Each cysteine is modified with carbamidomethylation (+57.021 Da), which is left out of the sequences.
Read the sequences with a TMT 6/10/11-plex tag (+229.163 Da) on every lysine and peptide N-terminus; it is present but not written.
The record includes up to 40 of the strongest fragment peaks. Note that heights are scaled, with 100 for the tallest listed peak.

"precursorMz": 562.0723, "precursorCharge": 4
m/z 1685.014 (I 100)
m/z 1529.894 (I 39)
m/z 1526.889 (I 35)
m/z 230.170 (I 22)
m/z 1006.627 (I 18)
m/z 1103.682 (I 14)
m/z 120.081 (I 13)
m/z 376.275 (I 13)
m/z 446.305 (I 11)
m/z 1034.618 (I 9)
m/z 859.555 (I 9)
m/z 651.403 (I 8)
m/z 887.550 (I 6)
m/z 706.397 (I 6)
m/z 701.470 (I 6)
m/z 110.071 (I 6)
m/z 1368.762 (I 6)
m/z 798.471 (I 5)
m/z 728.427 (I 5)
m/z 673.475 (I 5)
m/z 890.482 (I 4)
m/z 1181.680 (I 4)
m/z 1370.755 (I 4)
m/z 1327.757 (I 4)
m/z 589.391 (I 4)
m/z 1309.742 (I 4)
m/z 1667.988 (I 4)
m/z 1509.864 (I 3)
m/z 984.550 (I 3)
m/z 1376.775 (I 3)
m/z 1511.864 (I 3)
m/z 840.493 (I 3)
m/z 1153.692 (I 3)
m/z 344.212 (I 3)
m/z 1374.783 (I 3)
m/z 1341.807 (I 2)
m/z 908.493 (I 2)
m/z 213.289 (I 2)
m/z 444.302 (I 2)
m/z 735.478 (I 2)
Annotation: F immonium = 120.081; whole tag = 230.170; y1 = 376.275; b2 = 444.302; y4++ = 446.305; b4 = 706.397; b6-H2O = 890.482; b6 = 908.493; y5 = 1006.627; y6 = 1103.682
Possible identities:
1. LTFDTTFSPN[+0.9840]TGKK: very strong
Mods: deamidation on N10
Elemental formula: C94[13C]12H168N19[15N]3O30
Error: -0.4 ppm
Explained intensity: 27%
Bonds covered: 7 of 13
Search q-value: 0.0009
Protein's organism: Homo sapiens
Measured neutral mass: 2244.260 Da
Order not shown by the fragments: L1-T2, F3-D4, F7-S8, T11-K13

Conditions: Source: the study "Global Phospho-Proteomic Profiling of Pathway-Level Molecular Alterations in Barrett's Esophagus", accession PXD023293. Sample source (organism): Homo sapiens. Sample details: material: esophageal biopsy; multiplexed: Barrett's esophagus, paired adjacent normal and non-Barrett's control biopsies. Enzyme: trypsin. Instrument of acquisition: Q Exactive HF-X. Charge deconvolution was applied to those fragments whose charge was readable.